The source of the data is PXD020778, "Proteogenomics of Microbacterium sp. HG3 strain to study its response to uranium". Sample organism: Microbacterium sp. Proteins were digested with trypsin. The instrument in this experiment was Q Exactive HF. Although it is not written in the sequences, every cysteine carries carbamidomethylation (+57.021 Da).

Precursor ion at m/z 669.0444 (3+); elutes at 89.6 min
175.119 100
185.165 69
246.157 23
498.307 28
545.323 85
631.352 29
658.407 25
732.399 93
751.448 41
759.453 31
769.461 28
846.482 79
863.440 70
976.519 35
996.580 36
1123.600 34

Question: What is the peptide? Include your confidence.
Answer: RVLEIGTLGGYSTIWLAR
Certainty: 0.95

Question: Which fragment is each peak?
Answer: y1 (175.119); y4 (545.323); y7 (846.482); b7-H2O (751.448); b10 (996.580); y10 (1123.600); y6 (759.453); b7 (769.461); b4 (498.307); y5 (658.407); y2 (246.157)

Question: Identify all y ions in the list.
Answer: y1, y2, y4, y5, y6, y7 and y10.